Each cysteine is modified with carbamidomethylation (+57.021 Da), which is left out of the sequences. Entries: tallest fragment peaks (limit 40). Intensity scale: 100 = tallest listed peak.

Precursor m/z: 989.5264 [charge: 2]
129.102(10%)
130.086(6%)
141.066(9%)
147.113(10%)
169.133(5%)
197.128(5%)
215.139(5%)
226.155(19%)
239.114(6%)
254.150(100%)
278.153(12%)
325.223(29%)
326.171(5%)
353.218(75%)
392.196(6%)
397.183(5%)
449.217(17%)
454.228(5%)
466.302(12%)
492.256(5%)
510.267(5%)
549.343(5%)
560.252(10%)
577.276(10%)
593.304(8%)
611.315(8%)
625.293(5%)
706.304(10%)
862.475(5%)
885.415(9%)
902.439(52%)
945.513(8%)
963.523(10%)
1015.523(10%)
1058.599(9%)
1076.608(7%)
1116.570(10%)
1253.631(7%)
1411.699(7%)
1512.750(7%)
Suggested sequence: [Delta:H(2)C(2)]-GGIVLTGTHTLPVEQGNMK 90%
PTMs: an acetaldehyde adduct on the N-terminus
Mass error: +1.5 ppm
Backbone bonds with an ion: 14 of 18
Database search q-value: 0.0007
Measured neutral mass: 1977.038 Da
Explained peaks:
mz,ion
129.10,y1-H2O
130.09,y1-NH3
141.07,b2
147.11,y1
169.13,int(PV-CO)
197.13,int(PV)
215.14,int(LT)
226.16,a3
239.11,int(TH)
254.15,b3
278.15,y2
325.22,a4
326.17,int(PVE)
353.22,b4
392.20,y3
397.18,int(TGTH)
449.22,y4
454.23,int(PVEQ)
466.30,b5
549.34,b6-H2O
560.25,y5-NH3
577.28,y5
625.29,int(PVEQGN)
862.48,b9
885.42,y8-NH3
902.44,y8
945.51,b10-H2O
963.52,b10
1015.52,y9
1058.60,b11-H2O
1076.61,b11
1116.57,y10
1253.63,y11
1411.70,y13
1512.75,y14

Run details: The proteins were cleaved with trypsin. The instrument was Q Exactive.